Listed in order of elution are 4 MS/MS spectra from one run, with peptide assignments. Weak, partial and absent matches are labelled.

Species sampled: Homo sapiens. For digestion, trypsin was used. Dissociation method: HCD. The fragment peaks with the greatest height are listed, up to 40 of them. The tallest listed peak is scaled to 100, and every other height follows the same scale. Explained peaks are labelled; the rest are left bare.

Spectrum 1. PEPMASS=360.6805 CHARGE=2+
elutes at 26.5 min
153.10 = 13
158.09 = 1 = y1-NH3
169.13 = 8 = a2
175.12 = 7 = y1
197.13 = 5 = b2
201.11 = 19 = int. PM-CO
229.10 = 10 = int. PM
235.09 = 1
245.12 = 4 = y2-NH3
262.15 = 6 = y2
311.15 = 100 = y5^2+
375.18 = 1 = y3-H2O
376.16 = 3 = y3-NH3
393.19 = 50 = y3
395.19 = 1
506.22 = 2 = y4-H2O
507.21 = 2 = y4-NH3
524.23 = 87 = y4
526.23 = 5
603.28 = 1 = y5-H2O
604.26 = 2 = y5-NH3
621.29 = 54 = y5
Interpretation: VPMMSR 99%
Mods: none
Backbone bonds with an ion: 5 of 5
Source protein: Plasma serine protease inhibitor (SERPINA5, P05154)
Location: 233-238
Organism: Homo sapiens
Neutral mass: 719.346 Da
Order taken from the database: none

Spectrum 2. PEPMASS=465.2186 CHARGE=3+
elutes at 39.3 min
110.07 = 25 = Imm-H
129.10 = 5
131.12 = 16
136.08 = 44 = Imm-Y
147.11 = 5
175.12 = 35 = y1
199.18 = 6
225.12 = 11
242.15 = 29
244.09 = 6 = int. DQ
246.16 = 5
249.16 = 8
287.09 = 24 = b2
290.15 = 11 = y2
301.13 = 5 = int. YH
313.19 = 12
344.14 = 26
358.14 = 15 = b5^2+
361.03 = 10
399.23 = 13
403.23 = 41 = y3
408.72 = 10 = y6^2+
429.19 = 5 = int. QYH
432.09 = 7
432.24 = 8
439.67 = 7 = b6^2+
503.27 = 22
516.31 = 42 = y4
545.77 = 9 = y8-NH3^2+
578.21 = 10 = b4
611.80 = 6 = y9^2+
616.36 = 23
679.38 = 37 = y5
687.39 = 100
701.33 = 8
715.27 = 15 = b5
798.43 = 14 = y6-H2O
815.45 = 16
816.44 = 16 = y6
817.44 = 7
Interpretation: (+42.01)-EDQYHYLLDR 99%
Mods: acetylation on the N-terminus
Backbone bonds with an ion: 8 of 9
Source protein: Plasma serine protease inhibitor (SERPINA5, P05154)
Location: 239-248
Organism: Homo sapiens
Neutral mass: 1392.634 Da
Order taken from the database: Q3-Y4

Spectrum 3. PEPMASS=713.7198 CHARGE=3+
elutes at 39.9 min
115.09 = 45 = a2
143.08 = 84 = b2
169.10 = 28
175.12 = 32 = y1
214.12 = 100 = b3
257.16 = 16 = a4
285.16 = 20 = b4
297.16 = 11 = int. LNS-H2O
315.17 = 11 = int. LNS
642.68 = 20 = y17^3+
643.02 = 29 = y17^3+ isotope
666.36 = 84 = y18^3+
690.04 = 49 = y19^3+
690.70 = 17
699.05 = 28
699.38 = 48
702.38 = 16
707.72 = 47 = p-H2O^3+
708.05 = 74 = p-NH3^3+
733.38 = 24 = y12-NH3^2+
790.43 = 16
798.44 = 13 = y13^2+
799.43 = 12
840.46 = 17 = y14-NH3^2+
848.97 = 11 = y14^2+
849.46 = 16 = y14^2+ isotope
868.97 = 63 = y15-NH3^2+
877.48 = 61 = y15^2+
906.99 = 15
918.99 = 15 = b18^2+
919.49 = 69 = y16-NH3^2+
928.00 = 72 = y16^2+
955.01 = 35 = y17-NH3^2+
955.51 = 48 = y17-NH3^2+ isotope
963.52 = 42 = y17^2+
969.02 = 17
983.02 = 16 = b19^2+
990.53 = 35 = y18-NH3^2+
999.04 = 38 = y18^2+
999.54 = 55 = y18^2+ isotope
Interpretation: AAAATGTIFTFRSARLNSQR 90%
Mods: none
Backbone bonds with an ion: 9 of 19
Source protein: Plasma serine protease inhibitor (SERPINA5, P05154)
Location: 362-381
Organism: Homo sapiens
Neutral mass: 2138.138 Da
Order taken from the database: I8-S18

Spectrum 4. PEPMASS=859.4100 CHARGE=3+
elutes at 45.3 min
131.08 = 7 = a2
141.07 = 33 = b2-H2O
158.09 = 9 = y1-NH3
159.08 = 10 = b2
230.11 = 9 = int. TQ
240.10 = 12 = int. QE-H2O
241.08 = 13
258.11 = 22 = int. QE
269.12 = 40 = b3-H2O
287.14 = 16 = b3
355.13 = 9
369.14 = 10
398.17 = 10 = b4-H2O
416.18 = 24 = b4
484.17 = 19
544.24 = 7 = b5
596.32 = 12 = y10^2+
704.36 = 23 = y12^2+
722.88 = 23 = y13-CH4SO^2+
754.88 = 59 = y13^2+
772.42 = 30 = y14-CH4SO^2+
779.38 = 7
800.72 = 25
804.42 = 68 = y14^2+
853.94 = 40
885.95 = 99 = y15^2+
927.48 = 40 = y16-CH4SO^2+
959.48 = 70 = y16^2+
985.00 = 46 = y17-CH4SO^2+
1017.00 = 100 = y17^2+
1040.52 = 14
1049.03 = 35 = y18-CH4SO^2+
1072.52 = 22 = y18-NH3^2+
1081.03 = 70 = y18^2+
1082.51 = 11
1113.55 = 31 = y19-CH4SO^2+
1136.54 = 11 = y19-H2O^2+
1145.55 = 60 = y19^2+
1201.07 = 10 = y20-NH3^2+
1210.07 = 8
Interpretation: GTQEQDFYVTSETVVRVPM(+15.99)MSR 55% or GTQEQDFYVTSETVVRVPMM(+15.99)SR 35%
Source protein: Plasma serine protease inhibitor (SERPINA5, P05154)
Location: 217-238
Organism: Homo sapiens
Neutral mass: 2575.208 Da